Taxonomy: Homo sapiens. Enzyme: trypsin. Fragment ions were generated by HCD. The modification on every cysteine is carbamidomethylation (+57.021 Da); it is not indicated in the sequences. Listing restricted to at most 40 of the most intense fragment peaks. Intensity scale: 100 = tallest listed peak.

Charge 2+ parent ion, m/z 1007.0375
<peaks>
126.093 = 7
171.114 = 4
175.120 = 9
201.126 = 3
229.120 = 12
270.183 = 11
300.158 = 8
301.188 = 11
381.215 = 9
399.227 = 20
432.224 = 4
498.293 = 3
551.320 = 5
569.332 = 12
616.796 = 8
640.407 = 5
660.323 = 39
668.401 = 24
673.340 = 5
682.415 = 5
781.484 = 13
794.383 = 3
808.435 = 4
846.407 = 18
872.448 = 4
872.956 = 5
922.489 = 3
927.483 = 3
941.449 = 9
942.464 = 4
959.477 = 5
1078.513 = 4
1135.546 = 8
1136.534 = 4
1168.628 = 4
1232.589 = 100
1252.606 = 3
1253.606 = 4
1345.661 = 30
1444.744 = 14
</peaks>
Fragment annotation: 126.093 Imm-K(ac)-17, 171.114 b(2), 175.120 y(1), 201.126 int. VE-28, 229.120 int. VE, 270.183 b(3), 300.158 int. EK(ac), 381.215 b(4)-18, 399.227 b(4), 432.224 y(4), 498.293 int. VEK(ac)V, 551.320 b(5)-18, 569.332 b(5), 616.796 y(11)^2, 640.407 a(6), 668.401 b(6), 673.340 y(12)^2, 781.484 b(7), 794.383 y(7), 872.448 y(15)^2, 872.956 y(15)^2 13C, 941.449 y(8), 1078.513 y(9), 1135.546 y(10), 1232.589 y(11), 1345.661 y(12), 1444.744 y(13)
Proposed peptide: GLVEK(ac)VLPGHFNTFGAER (almost certain, 99%)
Mods: acetylation on K5 | Mass error: +6.2 ppm | Explained intensity: 76% | Protein match: Acyl-coenzyme A thioesterase MBLAC2 (MBLAC2, Q68D91) | Residues: 222-239 | Residues the ladder does not order: G1-L2, N12-F14, G15-E17